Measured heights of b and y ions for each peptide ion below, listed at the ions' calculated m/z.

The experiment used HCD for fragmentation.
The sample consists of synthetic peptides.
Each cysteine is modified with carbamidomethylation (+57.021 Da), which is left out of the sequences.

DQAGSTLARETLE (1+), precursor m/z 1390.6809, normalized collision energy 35
244.0928 5 b2
261.1445 1 y2
315.1299 4 b3
372.1514 7 b4
459.1834 3 b5
560.2311 3 b6
647.3359 5 y5
673.3151 5 b7
718.3730 6 y6
744.3522 5 b8
831.4570 6 y7
900.4534 12 b9
932.5048 4 y8
1019.5367 3 y9
1029.4960 7 b10
1076.5582 6 y10
1130.5437 5 b11
1147.5953 5 y11
1243.6277 14 b12
1275.6539 100 y12

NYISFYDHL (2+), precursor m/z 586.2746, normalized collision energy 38
132.1019 11 y1
269.1608 100 y2
278.1135 35 b2
384.1878 36 y3
391.1976 17 b3
547.2511 25 y4
694.3195 14 y5
781.3515 51 y6
894.4356 17 y7

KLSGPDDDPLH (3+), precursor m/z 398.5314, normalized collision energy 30
156.0768 100 y1
183.6104 11 y3++
241.1239 2 y4++
242.1499 1 b5++
242.1863 6 b2
269.1608 10 y2
329.2183 4 b3
366.2136 39 y3
386.2398 42 b4
404.6772 3 y7++
481.2405 9 y4
596.2675 10 y5
598.3195 11 b6
711.2944 9 y6
713.3464 6 b7

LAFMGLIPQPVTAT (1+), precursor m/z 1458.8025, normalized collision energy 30
185.1284 2 b2
292.1503 10 y3
332.1969 10 b3
463.2374 2 b4
488.2715 100 y5
520.2588 35 b5
616.3301 3 y6
633.3429 34 b6
713.3828 38 y7
746.4269 5 b7
826.4669 4 y8

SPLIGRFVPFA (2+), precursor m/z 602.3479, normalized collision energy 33
185.0921 27 b2
237.1234 21 y2
298.1761 34 b3
312.6950 3 b6++
334.1761 74 y3
386.2292 9 b7++
411.2602 5 b4
433.2445 1 y4
435.7634 13 b8++
484.2898 9 b9++
558.8318 3 y10++
624.3828 8 b6
736.4141 3 y6
771.4512 20 b7
793.4355 58 y7
870.5196 100 b8
906.5196 45 y8
1019.6036 31 y9
1114.6407 2 b10